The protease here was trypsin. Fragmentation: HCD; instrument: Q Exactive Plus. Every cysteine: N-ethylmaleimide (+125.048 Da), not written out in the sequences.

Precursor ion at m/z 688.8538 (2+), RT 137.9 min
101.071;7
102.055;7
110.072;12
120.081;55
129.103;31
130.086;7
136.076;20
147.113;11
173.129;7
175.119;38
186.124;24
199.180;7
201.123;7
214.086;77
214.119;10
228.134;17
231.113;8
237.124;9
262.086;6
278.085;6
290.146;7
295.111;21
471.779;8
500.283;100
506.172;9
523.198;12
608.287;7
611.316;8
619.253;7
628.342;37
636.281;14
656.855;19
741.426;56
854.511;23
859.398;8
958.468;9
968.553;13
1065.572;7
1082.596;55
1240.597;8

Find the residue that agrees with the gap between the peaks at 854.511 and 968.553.
gap=114.042; residue=asparagine (N); residue mass=114.043

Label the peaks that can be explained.
175.119,y1 +R
290.146,y2 +D
500.283,y4 +PL
628.342,y5 +Q
741.426,y6 +L
854.511,y7 +L
968.553,y8 +N
1082.596,y9 +N
295.111,b2 +FM[Oxidation]
523.198,b4 +NN
636.281,b5 +L
611.316,y5-NH3
1065.572,y9-NH3
231.113,b2-CH4SO
506.172,b4-NH3
619.253,b5-NH3
608.287,a5
656.855,parent-CH4SO++
228.134,internal-NL
262.086,internal-M[Oxidation]N
101.071,imm. Q
120.081,imm. F

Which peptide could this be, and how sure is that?
FM[Oxidation]NNLLQPLDR
Confidence in the match: 99%

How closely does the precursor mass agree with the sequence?
The calculated m/z comes out at 688.8532, for an error of +0.9 ppm.

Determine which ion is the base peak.
The ion y4 gives the peak at m/z 500.283; it corresponds to the last 4 residues (PLDR), charge 1+.

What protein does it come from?
GH24192p (Dmel\CG13671, Q9VSG9), residues 142 to 152.